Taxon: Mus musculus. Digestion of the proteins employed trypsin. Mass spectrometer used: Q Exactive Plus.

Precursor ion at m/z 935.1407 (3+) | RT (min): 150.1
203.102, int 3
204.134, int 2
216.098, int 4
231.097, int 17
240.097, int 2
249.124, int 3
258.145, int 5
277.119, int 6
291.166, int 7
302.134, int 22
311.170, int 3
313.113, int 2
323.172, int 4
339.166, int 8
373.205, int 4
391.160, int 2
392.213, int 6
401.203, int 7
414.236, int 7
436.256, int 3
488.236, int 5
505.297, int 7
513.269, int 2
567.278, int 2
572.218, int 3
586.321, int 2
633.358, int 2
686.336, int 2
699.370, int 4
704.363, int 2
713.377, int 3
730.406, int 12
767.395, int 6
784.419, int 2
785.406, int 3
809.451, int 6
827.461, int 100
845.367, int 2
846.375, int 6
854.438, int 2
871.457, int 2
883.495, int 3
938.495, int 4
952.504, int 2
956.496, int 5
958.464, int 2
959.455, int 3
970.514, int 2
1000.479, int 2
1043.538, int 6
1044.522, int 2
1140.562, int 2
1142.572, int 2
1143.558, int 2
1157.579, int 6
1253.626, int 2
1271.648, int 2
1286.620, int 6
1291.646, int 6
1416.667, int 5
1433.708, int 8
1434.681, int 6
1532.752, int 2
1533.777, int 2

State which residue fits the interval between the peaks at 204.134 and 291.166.
Here the gap is 87.032, a match for serine (S) with its residue mass of 87.032.

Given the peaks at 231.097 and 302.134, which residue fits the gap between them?
The distance between the peaks is 71.037, which fits the residue mass of alanine (A), 71.037.

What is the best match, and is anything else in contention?
  TEAVSPTVSQLSAVFENSEPPGALTSGK, 99%

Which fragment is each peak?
{"a2": 203.102, "y2": 204.134, "int SQ": 216.098, "b2": 231.097, "int FE-CO": 249.124, "int AVS": 258.145, "int FE": 277.119, "y3": 291.166, "b3": 302.134, "int PPGA": 323.172, "a4": 373.205, "int FEN": 391.160, "y4": 392.213, "b4": 401.203, "y9++": 414.236, "int PPGAL": 436.256, "b5": 488.236, "y5": 505.297, "y11-H2O++": 513.269, "b6-H2O": 567.278, "y7": 633.358, "b7": 686.336, "y8-NH3": 713.377, "y8": 730.406, "b8-H2O": 767.395, "b8": 785.406, "y9-H2O": 809.451, "y9": 827.461, "y10-H2O": 938.495, "y10": 956.496, "y11": 1043.538, "y12-NH3": 1140.562, "y12": 1157.579, "b13-H2O": 1253.626, "b13": 1271.648, "y13": 1286.620, "y14-NH3": 1416.667, "y15": 1532.752}

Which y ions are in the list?
y2, y3, y4, y5, y7, y8, y9, y10, y11, y12, y13 and y15.

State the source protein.
Neurabin-1 (Ppp1r9a, H3BJD6), residues 195 to 222.